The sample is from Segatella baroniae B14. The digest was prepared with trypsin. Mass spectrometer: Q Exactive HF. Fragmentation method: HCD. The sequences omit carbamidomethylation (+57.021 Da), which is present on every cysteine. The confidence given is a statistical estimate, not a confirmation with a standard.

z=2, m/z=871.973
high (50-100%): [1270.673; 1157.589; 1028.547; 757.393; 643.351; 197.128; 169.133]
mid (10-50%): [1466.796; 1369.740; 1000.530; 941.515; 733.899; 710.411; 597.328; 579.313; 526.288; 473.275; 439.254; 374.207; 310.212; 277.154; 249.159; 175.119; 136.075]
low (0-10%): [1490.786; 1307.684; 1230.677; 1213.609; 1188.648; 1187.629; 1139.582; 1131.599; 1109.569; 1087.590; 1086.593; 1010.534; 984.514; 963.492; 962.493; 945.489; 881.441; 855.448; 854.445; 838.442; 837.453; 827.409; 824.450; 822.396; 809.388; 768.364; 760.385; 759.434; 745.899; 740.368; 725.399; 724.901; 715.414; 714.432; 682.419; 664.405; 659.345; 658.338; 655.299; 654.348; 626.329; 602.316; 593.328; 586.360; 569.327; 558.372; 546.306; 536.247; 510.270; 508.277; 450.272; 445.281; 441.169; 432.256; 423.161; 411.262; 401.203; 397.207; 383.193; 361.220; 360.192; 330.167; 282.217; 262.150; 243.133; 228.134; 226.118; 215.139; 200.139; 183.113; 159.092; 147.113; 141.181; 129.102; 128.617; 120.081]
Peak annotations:
y1 +R 175.12
y2 +S 262.15
y3 +V 361.22
y4 +A 432.26
y6 +PN 643.35
y7 +N 757.39
y9 +AL 941.52
y10 +S 1028.55
y11 +E 1157.59
y12 +I 1270.67
y13 +V 1369.74
y14 +P 1466.80
y14^2 733.90
b2 +YL 277.15
b3 +P 374.21
b4 +V 473.28
b5 +I 586.36
y6-NH3 626.33
y7-NH3 740.37
y10-H2O 1010.53
y11-H2O 1139.58
y14-H2O^2 724.90
a2 249.16
a4 445.28
internal PV-CO 169.13
internal PV 197.13
internal LN-CO 200.14
internal IE-CO 215.14
internal LN 228.13
internal IE 243.13
internal LPV 310.21
internal IES 330.17
internal IESA 401.20
internal PVIE 439.25
internal PVIES 526.29
internal PVIESA 597.33
immonium Y 136.08
y14-H2O^2+i 725.40
Candidate peptides:
* YLPVIESALNPNAVSR: confident
Modified residues: none
Calculated mass: 1741.9363 Da
Bonds covered: 12 of 15
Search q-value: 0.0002
Source protein: Membrane-bound lytic murein transglycosylase D (PBR_0735, D8DT56)
Location: 149-164
Organism: Segatella baroniae
Neutral mass: 1741.931 Da